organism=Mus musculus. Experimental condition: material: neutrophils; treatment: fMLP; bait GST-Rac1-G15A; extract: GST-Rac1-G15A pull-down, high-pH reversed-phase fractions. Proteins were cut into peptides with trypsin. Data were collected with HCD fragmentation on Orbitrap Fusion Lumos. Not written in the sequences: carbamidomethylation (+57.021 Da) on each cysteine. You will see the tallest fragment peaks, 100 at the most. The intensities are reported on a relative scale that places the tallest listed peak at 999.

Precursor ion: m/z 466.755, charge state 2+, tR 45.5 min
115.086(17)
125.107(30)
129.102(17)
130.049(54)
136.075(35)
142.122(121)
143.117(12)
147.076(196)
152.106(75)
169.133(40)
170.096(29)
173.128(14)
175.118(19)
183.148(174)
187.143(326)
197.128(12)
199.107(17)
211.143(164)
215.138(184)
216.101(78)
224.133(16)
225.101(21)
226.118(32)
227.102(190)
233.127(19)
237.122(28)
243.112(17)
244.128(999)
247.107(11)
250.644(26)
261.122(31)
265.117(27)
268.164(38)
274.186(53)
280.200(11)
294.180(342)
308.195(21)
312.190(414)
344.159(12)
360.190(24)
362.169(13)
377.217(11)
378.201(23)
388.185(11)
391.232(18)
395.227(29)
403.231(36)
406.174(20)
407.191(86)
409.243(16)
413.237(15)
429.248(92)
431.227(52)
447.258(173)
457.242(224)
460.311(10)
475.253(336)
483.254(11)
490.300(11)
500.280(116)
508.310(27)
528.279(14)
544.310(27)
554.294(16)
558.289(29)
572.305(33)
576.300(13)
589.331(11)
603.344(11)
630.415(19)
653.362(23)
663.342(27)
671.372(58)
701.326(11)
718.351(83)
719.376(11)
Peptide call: LTPITYPQ [fairly high]
Modified residues: none | Elemental formula: C44H69N9O13 | Calculated monoisotopic mass: 931.5015 Da | Matched intensity: 69% | Bond coverage: 5 of 7 | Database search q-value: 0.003 | Peptide ends: one end was not made by the enzyme
Labelled peaks: y1 at 147.076; y2 at 244.128; y3 at 407.191; b2 at 215.138; b3 at 312.190; y1-NH3 at 130.049; y2-H2O at 226.118; y2-NH3 at 227.102; b2-H2O at 197.128; b3-H2O at 294.180; b5-H2O at 508.310; b6-H2O at 671.372; a2 at 187.143; int. PI-CO at 183.148; int. TP at 199.107; int. PI at 211.143; int. YP-CO at 233.127; int. TY-CO at 237.122; int. TY-H2O at 247.107; int. YP at 261.122; int. TY at 265.117; int. TYP-H2O at 344.159; int. ITY-H2O at 360.190; int. TYP at 362.169; int. ITY at 378.201; int. TPIT at 413.237; int. PITY at 475.253; int. PITYP at 572.305; imm Y at 136.075